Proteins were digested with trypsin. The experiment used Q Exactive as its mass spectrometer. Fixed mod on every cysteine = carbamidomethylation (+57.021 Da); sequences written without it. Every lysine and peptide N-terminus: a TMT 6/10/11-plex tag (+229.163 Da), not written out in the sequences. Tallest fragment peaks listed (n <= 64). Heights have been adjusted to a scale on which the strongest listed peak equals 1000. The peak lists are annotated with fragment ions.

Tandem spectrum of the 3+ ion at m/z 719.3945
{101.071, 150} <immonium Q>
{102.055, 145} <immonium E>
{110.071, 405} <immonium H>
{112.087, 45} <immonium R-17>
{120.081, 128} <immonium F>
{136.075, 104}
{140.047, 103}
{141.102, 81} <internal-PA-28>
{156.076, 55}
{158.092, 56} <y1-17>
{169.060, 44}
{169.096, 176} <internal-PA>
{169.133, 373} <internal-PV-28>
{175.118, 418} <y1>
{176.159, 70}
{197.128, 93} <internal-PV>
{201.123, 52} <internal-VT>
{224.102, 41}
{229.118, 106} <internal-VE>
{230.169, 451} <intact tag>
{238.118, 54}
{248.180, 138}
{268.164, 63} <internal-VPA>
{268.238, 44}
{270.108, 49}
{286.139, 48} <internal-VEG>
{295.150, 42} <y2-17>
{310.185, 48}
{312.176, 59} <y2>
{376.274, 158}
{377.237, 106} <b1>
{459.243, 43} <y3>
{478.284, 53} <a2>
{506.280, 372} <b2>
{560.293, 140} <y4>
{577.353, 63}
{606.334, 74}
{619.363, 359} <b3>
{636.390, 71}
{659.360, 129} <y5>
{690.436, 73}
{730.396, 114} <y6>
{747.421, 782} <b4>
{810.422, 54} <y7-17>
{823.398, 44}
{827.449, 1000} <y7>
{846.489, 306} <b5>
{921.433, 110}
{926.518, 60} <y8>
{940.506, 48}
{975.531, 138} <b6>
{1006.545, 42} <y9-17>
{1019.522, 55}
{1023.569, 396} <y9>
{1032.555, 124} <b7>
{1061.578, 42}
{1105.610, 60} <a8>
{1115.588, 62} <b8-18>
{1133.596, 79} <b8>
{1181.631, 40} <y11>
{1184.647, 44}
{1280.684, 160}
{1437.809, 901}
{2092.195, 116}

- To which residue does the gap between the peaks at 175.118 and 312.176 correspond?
  Spacing 137.058 -> histidine (H), residue mass 137.059.

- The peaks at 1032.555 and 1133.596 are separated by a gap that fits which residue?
  With a residue mass of 101.048, threonine (T) matches the gap of 101.041.

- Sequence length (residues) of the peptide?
  Length: 17 residues.

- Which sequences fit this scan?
  FEIQVEGTPVPAVTFHR, probability 0.99

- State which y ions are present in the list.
  y1, y2, y3, y4, y5, y6, y7, y8, y9 and y11.

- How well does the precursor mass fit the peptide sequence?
  Error -0.6 ppm vs. calculated m/z 719.3949.

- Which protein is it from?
  Ig-like domain-containing protein (NEMVEDRAFT_v1g61775, A7RGL4), residues 20 to 36.

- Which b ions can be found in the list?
  b1, b2, b3, b4, b5, b6, b7 and b8.